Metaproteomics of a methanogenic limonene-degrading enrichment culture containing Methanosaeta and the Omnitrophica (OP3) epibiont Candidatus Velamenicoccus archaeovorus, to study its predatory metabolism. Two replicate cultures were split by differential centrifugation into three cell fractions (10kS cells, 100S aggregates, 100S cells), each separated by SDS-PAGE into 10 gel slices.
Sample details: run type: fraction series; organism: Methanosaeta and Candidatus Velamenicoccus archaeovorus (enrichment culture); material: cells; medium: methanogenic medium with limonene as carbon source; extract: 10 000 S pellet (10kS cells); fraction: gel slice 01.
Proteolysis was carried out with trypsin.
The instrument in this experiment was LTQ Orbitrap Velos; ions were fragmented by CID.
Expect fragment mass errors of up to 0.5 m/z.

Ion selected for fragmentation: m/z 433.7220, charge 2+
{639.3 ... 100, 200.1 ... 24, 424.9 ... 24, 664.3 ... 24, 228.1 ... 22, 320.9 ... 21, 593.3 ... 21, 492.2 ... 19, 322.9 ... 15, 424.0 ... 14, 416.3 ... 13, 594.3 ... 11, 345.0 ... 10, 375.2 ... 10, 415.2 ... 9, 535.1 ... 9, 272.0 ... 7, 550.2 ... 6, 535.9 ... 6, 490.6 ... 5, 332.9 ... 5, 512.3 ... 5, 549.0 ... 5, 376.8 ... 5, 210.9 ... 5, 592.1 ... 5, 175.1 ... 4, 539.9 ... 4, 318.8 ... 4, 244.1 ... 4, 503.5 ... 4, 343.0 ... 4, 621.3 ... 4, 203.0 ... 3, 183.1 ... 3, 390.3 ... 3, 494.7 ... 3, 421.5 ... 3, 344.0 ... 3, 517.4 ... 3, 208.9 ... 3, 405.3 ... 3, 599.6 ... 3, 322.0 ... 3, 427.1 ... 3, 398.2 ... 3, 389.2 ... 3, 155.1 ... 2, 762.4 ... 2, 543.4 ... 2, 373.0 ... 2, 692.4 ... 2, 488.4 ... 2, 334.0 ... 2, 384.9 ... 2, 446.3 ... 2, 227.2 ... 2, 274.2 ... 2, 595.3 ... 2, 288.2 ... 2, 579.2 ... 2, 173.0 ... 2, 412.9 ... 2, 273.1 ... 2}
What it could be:
  NLFDTTR	85%
Elemental formula: C37H59N11O13 | Theoretical neutral mass: 865.4294 Da | Precursor mass error: +0.1 ppm | Explained intensity: 46% | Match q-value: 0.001 | Neutral mass: 865.429 Da
Marked peaks:
ion	m/z
y1	175.1
a2	200.1
b2	228.1
b3	375.2
precursor-H2O²⁺	424.9
y4	492.2
y5-H2O	621.3
y5	639.3
a6	664.3
b6	692.4